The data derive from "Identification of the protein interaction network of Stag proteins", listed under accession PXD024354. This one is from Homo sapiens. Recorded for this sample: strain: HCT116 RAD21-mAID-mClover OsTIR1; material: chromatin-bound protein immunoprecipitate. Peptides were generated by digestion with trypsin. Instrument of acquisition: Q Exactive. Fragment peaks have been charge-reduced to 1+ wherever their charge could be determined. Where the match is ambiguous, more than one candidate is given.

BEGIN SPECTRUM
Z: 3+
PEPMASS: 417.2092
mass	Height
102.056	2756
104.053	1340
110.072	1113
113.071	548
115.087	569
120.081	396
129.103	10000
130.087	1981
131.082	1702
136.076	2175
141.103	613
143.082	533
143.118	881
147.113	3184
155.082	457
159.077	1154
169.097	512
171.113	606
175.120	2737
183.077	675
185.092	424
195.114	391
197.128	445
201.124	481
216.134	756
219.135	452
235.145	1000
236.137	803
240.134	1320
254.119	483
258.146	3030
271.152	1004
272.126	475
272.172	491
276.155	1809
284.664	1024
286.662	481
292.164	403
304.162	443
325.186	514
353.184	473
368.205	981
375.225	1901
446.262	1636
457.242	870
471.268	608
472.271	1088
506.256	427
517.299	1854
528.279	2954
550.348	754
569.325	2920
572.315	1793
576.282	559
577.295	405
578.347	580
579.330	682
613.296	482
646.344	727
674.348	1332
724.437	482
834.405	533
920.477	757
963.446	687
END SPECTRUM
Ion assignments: 147.11 [y1], 276.16 [y2], 375.23 [y3], 446.26 [y4], 517.30 [y5], 646.34 [y6], 834.41 [y8], 963.45 [y9], 159.08 [b2], 129.10 [y1-H2O], 130.09 [y1-NH3], 258.15 [y2-H2O], 131.08 [a2], 272.13 [int EAA], 102.06 [imm(E)], 104.05 [imm(M)]
Proposed peptide: ASKEGMEAAVEK (confidence 99%)
Molecular formula: C51H88N14O20S; Share of listed intensity explained: 46%; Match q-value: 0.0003; Order taken from the database: A1-S2, G5-M6